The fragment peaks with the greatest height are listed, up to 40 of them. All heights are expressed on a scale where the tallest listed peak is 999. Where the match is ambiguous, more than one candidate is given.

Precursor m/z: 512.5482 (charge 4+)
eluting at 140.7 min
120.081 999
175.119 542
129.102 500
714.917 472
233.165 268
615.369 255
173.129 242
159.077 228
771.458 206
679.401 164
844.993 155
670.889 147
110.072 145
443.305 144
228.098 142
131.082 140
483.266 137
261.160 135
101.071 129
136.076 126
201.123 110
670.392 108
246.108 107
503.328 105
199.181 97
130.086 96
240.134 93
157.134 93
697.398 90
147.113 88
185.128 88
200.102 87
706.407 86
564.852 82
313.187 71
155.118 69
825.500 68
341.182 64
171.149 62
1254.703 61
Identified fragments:
175.119  y1+
503.328  y4+
443.305  y7++
564.852  y9++
615.369  y10++
679.401  y11++
714.917  y12++
771.458  y13++
844.993  y14++
159.077  b2+
246.108  b3+
670.392  y11-H2O++
670.889  y11-NH3++
706.407  y12-NH3++
228.098  b3-H2O+
341.182  b4-H2O+
131.082  a2+
157.134  internal LA-CO
173.129  internal SI-CO
185.128  internal LA
200.102  internal AQ
201.123  internal SI
233.165  internal IF-CO
261.160  internal IF
313.187  internal LAQ
101.071  immonium Q
120.081  immonium F
Call: TGSIFLAQTQDRLISLKR
Match confidence: 99%
PTMs: none
Formula: C90H155N27O27
Monoisotopic mass: 2046.1586 Da
Source protein: Pyruvate dehydrogenase phosphatase regulatory subunit, mitochondrial (PDPR, Q8NCN5)
Protein's organism: Homo sapiens
Observed mass: 2046.164 Da

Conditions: This one is from Homo sapiens. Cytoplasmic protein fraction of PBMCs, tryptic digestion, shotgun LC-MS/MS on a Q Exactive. Sample details: material: peripheral blood mononuclear cells; treatment: inflammatory stimulation; extract: cytoplasmic protein fraction; method: Q Exactive, shotgun LC-MS/MS. Proteins were subjected to digestion with trypsin. Peptide fragmentation: HCD.